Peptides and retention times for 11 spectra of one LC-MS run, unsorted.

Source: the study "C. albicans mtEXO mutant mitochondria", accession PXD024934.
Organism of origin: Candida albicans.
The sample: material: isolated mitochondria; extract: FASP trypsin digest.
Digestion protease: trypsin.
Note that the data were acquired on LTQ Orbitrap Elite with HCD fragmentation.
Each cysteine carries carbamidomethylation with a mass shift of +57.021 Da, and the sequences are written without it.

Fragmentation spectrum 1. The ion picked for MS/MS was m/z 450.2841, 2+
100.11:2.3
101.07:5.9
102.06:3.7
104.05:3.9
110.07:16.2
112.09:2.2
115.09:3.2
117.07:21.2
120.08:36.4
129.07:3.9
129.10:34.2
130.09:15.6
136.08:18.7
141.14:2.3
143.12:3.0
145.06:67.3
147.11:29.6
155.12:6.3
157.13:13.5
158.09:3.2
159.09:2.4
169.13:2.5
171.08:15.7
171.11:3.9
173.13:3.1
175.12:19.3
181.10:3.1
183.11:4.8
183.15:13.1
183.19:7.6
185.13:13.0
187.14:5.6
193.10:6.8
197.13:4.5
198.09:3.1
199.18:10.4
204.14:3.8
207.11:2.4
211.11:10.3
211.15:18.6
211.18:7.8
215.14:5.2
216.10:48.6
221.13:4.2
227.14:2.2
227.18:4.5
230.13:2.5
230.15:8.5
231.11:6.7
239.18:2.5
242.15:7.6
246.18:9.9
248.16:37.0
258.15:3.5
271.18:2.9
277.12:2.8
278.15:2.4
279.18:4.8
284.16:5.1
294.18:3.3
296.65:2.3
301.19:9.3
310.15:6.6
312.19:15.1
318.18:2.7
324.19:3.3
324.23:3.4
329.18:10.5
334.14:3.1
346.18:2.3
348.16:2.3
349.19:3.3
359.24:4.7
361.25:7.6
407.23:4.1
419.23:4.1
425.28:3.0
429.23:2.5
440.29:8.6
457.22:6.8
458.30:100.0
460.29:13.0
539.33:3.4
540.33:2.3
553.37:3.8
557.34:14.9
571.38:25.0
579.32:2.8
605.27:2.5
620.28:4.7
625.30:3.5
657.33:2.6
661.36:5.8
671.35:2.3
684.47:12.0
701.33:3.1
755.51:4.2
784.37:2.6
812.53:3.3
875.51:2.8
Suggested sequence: SGALIPLTK
Chance of being right: 99%
Peak labels: 147.11 is y1 | 248.16 is y2 | 361.25 is y3 | 458.30 is y4 | 571.38 is y5 | 684.47 is y6 | 755.51 is y7 | 812.53 is y8 | 145.06 is b2 | 216.10 is b3 | 329.18 is b4 | 129.10 is y1-H2O | 130.09 is y1-NH3 | 230.15 is y2-H2O | 440.29 is y4-H2O | 553.37 is y5-H2O | 198.09 is b3-H2O | 117.07 is a2 | 301.19 is a4 | 101.07 is int GA-CO | 129.07 is int GA | 157.13 is int AL-CO | 183.15 is int IP-CO | 185.13 is int AL | 187.14 is int LT-CO | 197.13 is int LT-H2O | 199.18 is int LI-CO | 211.15 is int IP | 215.14 is int LT | 227.18 is int LI | 242.15 is int GAL | 294.18 is int PLT-H2O | 312.19 is int PLT | 324.23 is int LIP | 425.28 is int IPLT
Elution time: 64.5 minutes

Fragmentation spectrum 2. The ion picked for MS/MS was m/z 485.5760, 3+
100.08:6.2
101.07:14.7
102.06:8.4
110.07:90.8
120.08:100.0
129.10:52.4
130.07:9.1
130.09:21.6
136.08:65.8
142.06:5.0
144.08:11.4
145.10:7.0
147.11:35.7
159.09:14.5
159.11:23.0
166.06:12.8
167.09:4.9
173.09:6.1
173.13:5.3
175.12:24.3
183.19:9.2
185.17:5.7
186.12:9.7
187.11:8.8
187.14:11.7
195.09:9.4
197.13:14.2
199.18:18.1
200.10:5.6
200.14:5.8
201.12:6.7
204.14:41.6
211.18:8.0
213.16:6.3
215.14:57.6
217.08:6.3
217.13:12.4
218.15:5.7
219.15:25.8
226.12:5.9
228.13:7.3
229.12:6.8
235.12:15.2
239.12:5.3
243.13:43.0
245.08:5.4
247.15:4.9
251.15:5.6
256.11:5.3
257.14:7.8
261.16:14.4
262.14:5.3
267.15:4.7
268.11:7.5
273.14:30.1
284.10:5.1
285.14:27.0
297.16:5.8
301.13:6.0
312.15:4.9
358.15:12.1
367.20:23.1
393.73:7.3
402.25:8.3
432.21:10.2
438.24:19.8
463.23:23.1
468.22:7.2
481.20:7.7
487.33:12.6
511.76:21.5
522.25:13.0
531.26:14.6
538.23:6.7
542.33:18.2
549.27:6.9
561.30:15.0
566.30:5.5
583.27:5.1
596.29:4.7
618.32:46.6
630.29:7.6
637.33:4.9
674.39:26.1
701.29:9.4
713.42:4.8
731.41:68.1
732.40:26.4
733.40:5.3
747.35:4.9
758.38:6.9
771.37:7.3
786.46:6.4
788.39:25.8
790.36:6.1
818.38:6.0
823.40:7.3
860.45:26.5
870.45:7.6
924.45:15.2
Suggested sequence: VFFHTDAAQAYGK
Chance of being right: 99%
Peak labels: 147.11 is y1 | 204.14 is y2 | 367.20 is y3 | 438.24 is y4 | 566.30 is y5 | 637.33 is y6 | 823.40 is y8 | 924.45 is y9 | 247.15 is b2 | 747.35 is b6 | 818.38 is b7 | 129.10 is y1-H2O | 130.09 is y1-NH3 | 186.12 is y2-H2O | 187.11 is y2-NH3 | 549.27 is y5-NH3 | 522.25 is y10-H2O^2 | 596.29 is y11-NH3^2 | 219.15 is a2 | 432.21 is int FFH | 101.07 is Imm-Q | 110.07 is Imm-H | 120.08 is Imm-F | 136.08 is Imm-Y
Elution time: 59.3 minutes

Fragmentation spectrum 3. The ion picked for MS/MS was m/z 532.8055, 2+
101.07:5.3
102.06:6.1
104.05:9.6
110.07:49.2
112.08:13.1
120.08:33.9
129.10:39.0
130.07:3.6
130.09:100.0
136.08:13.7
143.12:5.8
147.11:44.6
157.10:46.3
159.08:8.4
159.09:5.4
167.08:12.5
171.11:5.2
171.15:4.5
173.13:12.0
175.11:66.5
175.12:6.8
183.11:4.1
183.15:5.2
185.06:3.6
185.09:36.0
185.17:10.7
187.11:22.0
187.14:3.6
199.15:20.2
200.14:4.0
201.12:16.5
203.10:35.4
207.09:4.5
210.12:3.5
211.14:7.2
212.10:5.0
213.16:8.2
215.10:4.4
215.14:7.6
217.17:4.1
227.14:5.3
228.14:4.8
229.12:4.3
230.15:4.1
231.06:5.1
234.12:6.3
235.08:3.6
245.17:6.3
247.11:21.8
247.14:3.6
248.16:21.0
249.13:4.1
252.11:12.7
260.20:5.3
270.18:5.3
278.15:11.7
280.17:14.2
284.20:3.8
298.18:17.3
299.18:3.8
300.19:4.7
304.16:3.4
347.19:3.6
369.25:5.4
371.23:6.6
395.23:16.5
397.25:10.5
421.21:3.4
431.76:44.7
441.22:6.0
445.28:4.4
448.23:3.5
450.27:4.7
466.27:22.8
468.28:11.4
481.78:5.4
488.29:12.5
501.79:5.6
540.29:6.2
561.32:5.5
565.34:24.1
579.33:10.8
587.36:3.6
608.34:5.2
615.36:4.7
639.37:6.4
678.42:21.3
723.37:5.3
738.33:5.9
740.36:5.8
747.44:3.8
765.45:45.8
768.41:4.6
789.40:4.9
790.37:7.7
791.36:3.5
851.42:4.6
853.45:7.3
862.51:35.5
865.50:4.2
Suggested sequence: TTPSIVAFTK
Chance of being right: 99%
Peak labels: 147.11 is y1 | 248.16 is y2 | 395.23 is y3 | 466.27 is y4 | 565.34 is y5 | 678.42 is y6 | 765.45 is y7 | 862.51 is y8 | 431.76 is y8^2 | 203.10 is b2 | 129.10 is y1-H2O | 130.09 is y1-NH3 | 230.15 is y2-H2O | 747.44 is y7-H2O | 185.09 is b2-H2O | 175.11 is a2 | 143.12 is int VA-CO | 171.11 is int VA | 173.13 is int SI-CO | 183.11 is int SI-H2O | 185.17 is int IV-CO | 201.12 is int SI | 213.16 is int IV | 249.13 is int FT | 280.17 is int PSI-H2O | 284.20 is int IVA | 298.18 is int PSI | 371.23 is int SIVA | 397.25 is int PSIV | 468.28 is int PSIVA | 615.36 is int PSIVAF | 120.08 is Imm-F
Elution time: 71.3 minutes

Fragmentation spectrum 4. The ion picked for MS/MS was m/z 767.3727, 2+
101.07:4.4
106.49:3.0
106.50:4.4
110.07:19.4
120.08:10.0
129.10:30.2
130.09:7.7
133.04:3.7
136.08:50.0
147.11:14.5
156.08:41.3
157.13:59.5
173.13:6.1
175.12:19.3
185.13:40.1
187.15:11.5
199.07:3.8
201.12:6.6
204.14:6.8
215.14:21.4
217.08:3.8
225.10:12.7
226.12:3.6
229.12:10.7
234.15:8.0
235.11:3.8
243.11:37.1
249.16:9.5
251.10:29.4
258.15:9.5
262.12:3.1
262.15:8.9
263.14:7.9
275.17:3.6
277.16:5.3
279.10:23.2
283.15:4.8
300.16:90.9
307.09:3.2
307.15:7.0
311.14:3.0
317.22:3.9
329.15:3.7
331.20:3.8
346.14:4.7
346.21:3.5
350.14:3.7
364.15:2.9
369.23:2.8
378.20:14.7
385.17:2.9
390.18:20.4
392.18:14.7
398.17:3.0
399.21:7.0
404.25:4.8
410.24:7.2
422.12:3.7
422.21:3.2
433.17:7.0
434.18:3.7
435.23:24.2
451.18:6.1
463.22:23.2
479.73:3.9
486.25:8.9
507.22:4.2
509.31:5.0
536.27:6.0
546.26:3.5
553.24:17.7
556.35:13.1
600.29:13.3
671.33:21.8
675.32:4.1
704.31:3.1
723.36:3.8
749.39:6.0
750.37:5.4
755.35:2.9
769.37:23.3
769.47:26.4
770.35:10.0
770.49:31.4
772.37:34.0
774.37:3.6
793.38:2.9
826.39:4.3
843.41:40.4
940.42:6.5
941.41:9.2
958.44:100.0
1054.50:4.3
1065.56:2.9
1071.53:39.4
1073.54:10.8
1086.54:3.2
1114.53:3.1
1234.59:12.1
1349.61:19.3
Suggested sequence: AIDYIDATANSHSR
Chance of being right: 99%
Peak labels: 175.12 is y1 | 262.15 is y2 | 399.21 is y3 | 486.25 is y4 | 600.29 is y5 | 671.33 is y6 | 772.37 is y7 | 843.41 is y8 | 422.21 is y8^2 | 958.44 is y9 | 479.73 is y9^2 | 1071.53 is y10 | 536.27 is y10^2 | 1234.59 is y11 | 1349.61 is y12 | 675.32 is y12^2 | 185.13 is b2 | 300.16 is b3 | 463.22 is b4 | 755.35 is y7-NH3 | 826.39 is y8-NH3 | 941.41 is y9-NH3 | 1054.50 is y10-NH3 | 157.13 is a2 | 435.23 is a4 | 201.12 is int ID-CO | 225.10 is int SH | 229.12 is int ID | 249.16 is int YI-CO | 251.10 is int DY-CO | 277.16 is int YI | 279.10 is int DY | 392.18 is int IDY | 110.07 is Imm-H | 136.08 is Imm-Y
Elution time: 48.3 minutes

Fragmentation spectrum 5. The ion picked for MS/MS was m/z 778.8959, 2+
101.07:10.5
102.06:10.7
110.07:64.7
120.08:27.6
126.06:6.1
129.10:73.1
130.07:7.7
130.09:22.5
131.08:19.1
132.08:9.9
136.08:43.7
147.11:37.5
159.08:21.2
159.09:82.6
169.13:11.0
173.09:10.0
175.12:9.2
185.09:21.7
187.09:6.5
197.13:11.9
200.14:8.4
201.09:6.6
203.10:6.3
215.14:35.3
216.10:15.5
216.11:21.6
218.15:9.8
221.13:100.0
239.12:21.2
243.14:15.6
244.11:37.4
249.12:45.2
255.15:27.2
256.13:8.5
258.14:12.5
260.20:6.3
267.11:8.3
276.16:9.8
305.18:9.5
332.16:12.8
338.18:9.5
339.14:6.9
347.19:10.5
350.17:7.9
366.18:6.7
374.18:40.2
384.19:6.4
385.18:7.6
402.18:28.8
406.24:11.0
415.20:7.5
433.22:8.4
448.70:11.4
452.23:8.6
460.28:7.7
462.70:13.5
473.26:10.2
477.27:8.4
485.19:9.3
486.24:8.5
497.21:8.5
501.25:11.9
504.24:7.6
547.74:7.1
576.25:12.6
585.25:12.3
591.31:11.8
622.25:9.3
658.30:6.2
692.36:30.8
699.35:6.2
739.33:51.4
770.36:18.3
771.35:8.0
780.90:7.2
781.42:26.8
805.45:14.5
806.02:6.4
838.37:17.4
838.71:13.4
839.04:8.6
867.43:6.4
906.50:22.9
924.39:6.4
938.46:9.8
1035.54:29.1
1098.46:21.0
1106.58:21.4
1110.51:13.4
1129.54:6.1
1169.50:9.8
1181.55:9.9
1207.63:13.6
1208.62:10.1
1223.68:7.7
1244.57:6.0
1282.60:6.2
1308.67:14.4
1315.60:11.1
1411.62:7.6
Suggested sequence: TFTTAETITNATSAK
Chance of being right: 99%
Peak labels: 147.11 is y1 | 218.15 is y2 | 305.18 is y3 | 477.27 is y5 | 591.31 is y6 | 692.36 is y7 | 805.45 is y8 | 906.50 is y9 | 1035.54 is y10 | 1106.58 is y11 | 1207.63 is y12 | 1308.67 is y13 | 249.12 is b2 | 350.17 is b3 | 129.10 is y1-H2O | 130.09 is y1-NH3 | 200.14 is y2-H2O | 332.16 is b3-H2O | 504.24 is b5-H2O | 221.13 is a2 | 102.06 is Imm-E | 120.08 is Imm-F
Elution time: 64.8 minutes

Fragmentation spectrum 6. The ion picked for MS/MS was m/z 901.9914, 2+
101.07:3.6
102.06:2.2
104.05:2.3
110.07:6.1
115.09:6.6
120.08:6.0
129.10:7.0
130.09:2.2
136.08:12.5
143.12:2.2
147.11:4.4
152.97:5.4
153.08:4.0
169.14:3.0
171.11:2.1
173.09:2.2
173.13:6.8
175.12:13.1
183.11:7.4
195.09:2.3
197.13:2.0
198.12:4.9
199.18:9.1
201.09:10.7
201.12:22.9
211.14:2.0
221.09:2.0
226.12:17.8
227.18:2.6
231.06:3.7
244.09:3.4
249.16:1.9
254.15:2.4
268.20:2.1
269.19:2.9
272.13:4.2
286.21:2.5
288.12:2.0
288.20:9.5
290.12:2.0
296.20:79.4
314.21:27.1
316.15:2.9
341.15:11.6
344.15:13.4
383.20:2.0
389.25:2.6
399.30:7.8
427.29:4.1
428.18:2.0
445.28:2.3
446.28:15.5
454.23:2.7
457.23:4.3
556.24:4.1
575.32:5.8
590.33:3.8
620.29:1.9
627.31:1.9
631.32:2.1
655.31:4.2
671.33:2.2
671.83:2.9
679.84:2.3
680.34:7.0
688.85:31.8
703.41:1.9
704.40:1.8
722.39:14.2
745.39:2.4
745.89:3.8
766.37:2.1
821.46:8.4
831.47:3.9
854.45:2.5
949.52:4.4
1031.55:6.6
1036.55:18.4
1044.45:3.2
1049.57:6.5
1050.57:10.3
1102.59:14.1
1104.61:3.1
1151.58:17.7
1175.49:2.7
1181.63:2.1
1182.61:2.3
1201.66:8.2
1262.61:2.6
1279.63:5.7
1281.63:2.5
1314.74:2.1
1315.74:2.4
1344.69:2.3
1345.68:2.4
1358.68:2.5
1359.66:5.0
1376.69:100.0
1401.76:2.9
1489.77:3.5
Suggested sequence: LSIIPQDSQVFEGTIR
Chance of being right: 99%
Peak labels: 175.12 is y1 | 288.20 is y2 | 389.25 is y3 | 446.28 is y4 | 575.32 is y5 | 722.39 is y6 | 821.46 is y7 | 949.52 is y8 | 1036.55 is y9 | 1151.58 is y10 | 1279.63 is y11 | 1376.69 is y12 | 688.85 is y12^2 | 1489.77 is y13 | 745.39 is y13^2 | 201.12 is b2 | 314.21 is b3 | 427.29 is b4 | 1262.61 is y11-NH3 | 631.32 is y11-H2O^2 | 1358.68 is y12-H2O | 1359.66 is y12-NH3 | 679.84 is y12-H2O^2 | 680.34 is y12-NH3^2 | 183.11 is b2-H2O | 296.20 is b3-H2O | 173.13 is a2 | 286.21 is a3 | 399.30 is a4 | 198.12 is int PQ-CO | 199.18 is int II-CO | 211.14 is int IP | 226.12 is int PQ | 227.18 is int II | 244.09 is int QD | 288.12 is int EGT | 341.15 is int PQD | 428.18 is int PQDS | 454.23 is int IPQD | 556.24 is int PQDSQ | 655.31 is int PQDSQV | 101.07 is Imm-Q | 102.06 is Imm-E | 120.08 is Imm-F | 745.89 is y13^2 13C
Elution time: 117.3 minutes

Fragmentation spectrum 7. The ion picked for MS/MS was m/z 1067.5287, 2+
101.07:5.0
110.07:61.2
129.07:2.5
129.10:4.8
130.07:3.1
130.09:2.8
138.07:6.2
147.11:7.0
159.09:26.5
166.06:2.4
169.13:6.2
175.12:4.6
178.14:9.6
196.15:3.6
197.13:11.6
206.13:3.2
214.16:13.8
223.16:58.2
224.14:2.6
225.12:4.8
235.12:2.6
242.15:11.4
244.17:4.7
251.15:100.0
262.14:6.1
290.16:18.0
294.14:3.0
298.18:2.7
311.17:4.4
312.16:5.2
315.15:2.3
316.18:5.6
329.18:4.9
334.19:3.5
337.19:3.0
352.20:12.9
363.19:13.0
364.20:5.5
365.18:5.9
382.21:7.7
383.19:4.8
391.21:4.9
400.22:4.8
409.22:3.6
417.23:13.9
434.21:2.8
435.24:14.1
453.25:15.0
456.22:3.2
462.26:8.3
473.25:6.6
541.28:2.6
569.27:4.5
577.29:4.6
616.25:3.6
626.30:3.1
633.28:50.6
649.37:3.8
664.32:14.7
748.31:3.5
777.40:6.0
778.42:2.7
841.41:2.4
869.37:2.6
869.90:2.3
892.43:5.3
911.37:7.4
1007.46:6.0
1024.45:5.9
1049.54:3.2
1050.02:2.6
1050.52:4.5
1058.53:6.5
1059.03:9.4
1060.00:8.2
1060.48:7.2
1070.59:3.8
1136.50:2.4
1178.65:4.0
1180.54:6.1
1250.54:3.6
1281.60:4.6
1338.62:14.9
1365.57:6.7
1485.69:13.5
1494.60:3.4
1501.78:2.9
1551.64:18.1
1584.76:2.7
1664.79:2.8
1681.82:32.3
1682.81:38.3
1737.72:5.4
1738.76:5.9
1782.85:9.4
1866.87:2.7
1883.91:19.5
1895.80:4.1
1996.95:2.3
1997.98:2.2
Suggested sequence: HLTTPVFGTGVIYDCPNSR
Chance of being right: 99%
Peak labels: 175.12 is y1 | 473.25 is y4 | 633.28 is y5 | 748.31 is y6 | 911.37 is y7 | 1024.45 is y8 | 1180.54 is y10 | 1281.60 is y11 | 1338.62 is y12 | 1485.69 is y13 | 1584.76 is y14 | 1681.82 is y15 | 841.41 is y15^2 | 1782.85 is y16 | 1883.91 is y17 | 251.15 is b2 | 352.20 is b3 | 453.25 is b4 | 649.37 is b6 | 1501.78 is b14 | 456.22 is y4-NH3 | 616.25 is y5-NH3 | 1664.79 is y15-NH3 | 1866.87 is y17-NH3 | 334.19 is b3-H2O | 435.24 is b4-H2O | 778.42 is b7-H2O | 223.16 is a2 | 1058.53 is precursor-H2O^2 | 1059.03 is precursor-NH3^2 | 169.13 is int PV-CO | 197.13 is int PV | 298.18 is int TPV | 110.07 is Imm-H | 1682.81 is y15 13C
Elution time: 91.7 minutes

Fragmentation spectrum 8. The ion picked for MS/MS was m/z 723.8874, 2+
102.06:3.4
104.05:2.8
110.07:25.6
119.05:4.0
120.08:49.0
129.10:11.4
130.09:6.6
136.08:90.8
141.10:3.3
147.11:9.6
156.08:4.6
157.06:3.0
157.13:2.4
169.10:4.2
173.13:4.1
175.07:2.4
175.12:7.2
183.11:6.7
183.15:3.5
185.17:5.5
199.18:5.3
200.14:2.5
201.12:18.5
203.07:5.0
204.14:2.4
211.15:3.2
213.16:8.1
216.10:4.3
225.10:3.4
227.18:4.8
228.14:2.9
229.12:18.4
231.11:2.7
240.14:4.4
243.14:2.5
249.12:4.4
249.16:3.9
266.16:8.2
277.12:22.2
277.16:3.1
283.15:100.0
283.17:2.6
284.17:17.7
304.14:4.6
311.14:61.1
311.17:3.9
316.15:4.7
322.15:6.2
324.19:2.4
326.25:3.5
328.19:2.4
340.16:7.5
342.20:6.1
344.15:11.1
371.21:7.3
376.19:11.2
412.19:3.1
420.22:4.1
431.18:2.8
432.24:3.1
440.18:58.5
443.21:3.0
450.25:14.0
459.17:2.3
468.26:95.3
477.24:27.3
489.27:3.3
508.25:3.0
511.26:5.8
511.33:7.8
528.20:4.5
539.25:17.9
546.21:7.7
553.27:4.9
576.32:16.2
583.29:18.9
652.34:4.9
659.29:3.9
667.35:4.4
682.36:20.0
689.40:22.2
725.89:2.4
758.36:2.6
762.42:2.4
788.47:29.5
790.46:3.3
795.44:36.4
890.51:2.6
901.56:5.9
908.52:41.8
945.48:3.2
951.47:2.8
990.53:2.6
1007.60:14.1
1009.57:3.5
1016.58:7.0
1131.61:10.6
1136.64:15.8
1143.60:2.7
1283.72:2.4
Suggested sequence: YFEVILVDPSHK
Chance of being right: 99%
Peak labels: 147.11 is y1 | 284.17 is y2 | 371.21 is y3 | 468.26 is y4 | 583.29 is y5 | 682.36 is y6 | 795.44 is y7 | 908.52 is y8 | 1007.60 is y9 | 1136.64 is y10 | 1283.72 is y11 | 311.14 is b2 | 440.18 is b3 | 539.25 is b4 | 652.34 is b5 | 129.10 is y1-H2O | 130.09 is y1-NH3 | 266.16 is y2-H2O | 450.25 is y4-H2O | 890.51 is y8-H2O | 283.15 is a2 | 412.19 is a3 | 511.26 is a4 | 185.17 is int VI-CO | 199.18 is int IL-CO | 201.12 is int EV-CO | 213.16 is int VI | 225.10 is int SH | 227.18 is int IL | 229.12 is int EV | 249.12 is int FE-CO | 277.12 is int FE | 304.14 is int PSH-H2O | 322.15 is int PSH | 324.19 is int EVI-H2O | 326.25 is int VIL | 328.19 is int LVD | 342.20 is int EVI | 376.19 is int FEV | 489.27 is int FEVI | 102.06 is Imm-E | 110.07 is Imm-H | 120.08 is Imm-F | 136.08 is Imm-Y
Probably mixed in: SDIDDIVLVGGSTR (2+), giving 175.12 is y1 | 203.07 is b2 | 316.15 is b3 | 420.22 is y4 | 431.18 is b4 | 477.24 is y5 | 546.21 is b5 | 576.32 is y6 | 659.29 is b6 | 689.40 is y7 | 788.47 is y8 | 901.56 is y9 | 1016.58 is y10 | 1131.61 is y11
Elution time: 95.5 minutes

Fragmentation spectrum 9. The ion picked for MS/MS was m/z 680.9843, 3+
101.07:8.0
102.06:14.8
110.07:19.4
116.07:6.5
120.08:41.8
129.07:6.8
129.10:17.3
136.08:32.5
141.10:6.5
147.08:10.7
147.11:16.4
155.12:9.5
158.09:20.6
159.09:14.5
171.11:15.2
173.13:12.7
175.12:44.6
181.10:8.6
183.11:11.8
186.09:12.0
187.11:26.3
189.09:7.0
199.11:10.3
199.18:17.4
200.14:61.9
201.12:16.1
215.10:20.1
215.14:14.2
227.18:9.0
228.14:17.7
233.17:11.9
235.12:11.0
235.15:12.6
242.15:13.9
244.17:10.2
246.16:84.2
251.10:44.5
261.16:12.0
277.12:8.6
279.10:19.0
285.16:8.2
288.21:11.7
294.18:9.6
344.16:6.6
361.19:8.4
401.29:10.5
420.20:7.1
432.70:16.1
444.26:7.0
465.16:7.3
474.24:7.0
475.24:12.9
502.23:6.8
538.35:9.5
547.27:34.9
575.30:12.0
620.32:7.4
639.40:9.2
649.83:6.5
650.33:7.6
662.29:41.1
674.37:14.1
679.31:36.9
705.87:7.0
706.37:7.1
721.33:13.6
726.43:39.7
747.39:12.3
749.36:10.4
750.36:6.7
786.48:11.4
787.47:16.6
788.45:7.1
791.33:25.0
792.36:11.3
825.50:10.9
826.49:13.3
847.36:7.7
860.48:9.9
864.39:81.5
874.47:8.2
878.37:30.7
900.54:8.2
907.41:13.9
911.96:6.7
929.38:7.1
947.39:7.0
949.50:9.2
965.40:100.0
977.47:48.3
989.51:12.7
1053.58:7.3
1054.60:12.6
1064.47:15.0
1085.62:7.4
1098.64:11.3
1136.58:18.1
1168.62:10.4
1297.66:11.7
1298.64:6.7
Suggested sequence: NAPHSLEDIVSSEDWDAR
Chance of being right: 99%
Peak labels: 175.12 is y1 | 246.16 is y2 | 361.19 is y3 | 181.10 is y3^2 | 547.27 is y4 | 662.29 is y5 | 791.33 is y6 | 878.37 is y7 | 965.40 is y8 | 1064.47 is y9 | 186.09 is b2 | 420.20 is b4 | 620.32 is b6 | 749.36 is b7 | 864.39 is b8 | 432.70 is b8^2 | 977.47 is b9 | 344.16 is y3-NH3 | 947.39 is y8-H2O | 847.36 is b8-NH3 | 158.09 is a2 | 679.31 is int PHSLED | 102.06 is Imm-E | 110.07 is Imm-H | 159.09 is Imm-W
Probably mixed in: VYPTILVMAPTR (2+), giving 444.26 is y4 | 575.30 is y5 | 674.37 is y6 | 786.48 is b7 | 900.54 is y8 | 1085.62 is b10 | 1098.64 is y10
Elution time: 104.7 minutes

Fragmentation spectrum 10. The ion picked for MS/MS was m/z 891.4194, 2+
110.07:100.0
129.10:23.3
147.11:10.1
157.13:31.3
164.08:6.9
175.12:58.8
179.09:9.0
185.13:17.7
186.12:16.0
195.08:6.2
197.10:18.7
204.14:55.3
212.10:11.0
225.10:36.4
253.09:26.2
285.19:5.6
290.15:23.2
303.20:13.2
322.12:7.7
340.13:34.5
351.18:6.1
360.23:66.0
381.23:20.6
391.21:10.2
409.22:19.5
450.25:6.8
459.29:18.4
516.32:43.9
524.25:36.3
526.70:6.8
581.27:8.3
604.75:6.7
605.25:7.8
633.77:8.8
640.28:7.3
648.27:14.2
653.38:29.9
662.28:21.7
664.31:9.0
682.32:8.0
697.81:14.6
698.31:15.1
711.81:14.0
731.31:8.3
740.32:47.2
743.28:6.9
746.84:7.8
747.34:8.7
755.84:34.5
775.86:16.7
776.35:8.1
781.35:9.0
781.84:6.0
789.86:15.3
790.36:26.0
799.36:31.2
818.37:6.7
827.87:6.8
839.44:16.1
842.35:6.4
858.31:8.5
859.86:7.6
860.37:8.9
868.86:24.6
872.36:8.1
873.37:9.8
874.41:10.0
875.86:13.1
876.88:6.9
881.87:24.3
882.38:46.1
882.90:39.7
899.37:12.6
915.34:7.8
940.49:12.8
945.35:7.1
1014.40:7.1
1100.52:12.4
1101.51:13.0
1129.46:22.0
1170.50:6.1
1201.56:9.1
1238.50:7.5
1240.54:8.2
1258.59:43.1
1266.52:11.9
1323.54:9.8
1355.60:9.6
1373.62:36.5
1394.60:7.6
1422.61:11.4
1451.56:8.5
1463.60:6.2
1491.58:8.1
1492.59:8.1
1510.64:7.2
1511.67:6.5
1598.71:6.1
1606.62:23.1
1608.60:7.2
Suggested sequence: ALSHDGTCTGEHGVGVGK
Chance of being right: 99%
Peak labels: 147.11 is y1 | 204.14 is y2 | 303.20 is y3 | 360.23 is y4 | 459.29 is y5 | 516.32 is y6 | 653.38 is y7 | 839.44 is y9 | 940.49 is y10 | 1100.52 is y11 | 1201.56 is y12 | 1258.59 is y13 | 1373.62 is y14 | 755.84 is y15^2 | 799.36 is y16^2 | 185.13 is b2 | 409.22 is b4 | 524.25 is b5 | 581.27 is b6 | 682.32 is b7 | 842.35 is b8 | 1129.46 is b11 | 1266.52 is b12 | 633.77 is b12^2 | 1323.54 is b13 | 662.28 is b13^2 | 1422.61 is b14 | 711.81 is b14^2 | 740.32 is b15^2 | 789.86 is b16^2 | 818.37 is b17^2 | 129.10 is y1-H2O | 186.12 is y2-H2O | 285.19 is y3-H2O | 1355.60 is y14-H2O | 746.84 is y15-H2O^2 | 790.36 is y16-H2O^2 | 391.21 is b4-H2O | 664.31 is b7-H2O | 731.31 is b15-H2O^2 | 157.13 is a2 | 381.23 is a4 | 882.90 is precursor-NH3^2 | 197.10 is int SH-CO | 225.10 is int SH | 253.09 is int HD | 322.12 is int SHD-H2O | 340.13 is int SHD | 351.18 is int HGVG | 110.07 is Imm-H | 747.34 is y15-H2O^2 13C | 1101.51 is y11 13C
Elution time: 28.5 minutes

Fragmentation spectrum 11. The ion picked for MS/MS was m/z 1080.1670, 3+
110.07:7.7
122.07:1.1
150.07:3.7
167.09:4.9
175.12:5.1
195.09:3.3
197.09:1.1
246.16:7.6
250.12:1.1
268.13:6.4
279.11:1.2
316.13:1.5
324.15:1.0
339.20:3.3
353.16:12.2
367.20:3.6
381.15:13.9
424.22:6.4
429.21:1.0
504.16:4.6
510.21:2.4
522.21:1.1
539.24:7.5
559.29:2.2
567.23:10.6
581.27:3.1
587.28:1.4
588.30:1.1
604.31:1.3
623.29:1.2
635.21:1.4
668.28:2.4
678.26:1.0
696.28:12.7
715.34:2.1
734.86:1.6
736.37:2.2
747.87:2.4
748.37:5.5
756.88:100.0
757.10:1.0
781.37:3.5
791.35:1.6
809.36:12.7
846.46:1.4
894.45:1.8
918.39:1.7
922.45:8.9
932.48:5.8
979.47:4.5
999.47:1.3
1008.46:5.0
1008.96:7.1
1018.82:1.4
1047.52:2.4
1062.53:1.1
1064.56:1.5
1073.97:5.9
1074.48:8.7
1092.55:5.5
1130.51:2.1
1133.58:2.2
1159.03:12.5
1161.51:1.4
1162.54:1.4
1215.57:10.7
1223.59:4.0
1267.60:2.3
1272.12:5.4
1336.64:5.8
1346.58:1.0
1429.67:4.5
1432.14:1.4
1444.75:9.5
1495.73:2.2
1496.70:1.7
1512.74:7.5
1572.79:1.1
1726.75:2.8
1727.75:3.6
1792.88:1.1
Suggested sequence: GEGHWEILGIMPCMDPPRDDTAATVNEAR
Chance of being right: 99%
Peak labels: 175.12 is y1 | 246.16 is y2 | 932.48 is y9 | 1047.52 is y10 | 1162.54 is y11 | 1512.74 is y14 | 756.88 is y14^2 | 1008.46 is y18^2 | 1073.97 is y19^2 | 1130.51 is y20^2 | 1159.03 is y21^2 | 1215.57 is y22^2 | 1336.64 is y24^2 | 1429.67 is y25^2 | 381.15 is b4 | 567.23 is b5 | 696.28 is b6 | 809.36 is b7 | 922.45 is b8 | 979.47 is b9 | 1092.55 is b10 | 1223.59 is b11 | 1726.75 is b15 | 1495.73 is y14-NH3 | 747.87 is y14-H2O^2 | 748.37 is y14-NH3^2 | 678.26 is b6-H2O | 791.35 is b7-H2O | 353.16 is a4 | 539.24 is a5 | 668.28 is a6 | 781.37 is a7 | 894.45 is a8 | 1064.56 is a10 | 167.09 is int GH-CO | 195.09 is int GH | 316.13 is int WE | 324.15 is int HW | 429.21 is int WEI | 504.16 is int PCMD | 510.21 is int EGHW | 581.27 is int PPRDD | 110.07 is Imm-H | 1008.96 is y18^2 13C | 1074.48 is y19^2 13C | 1727.75 is b15 13C
Elution time: 122.0 minutes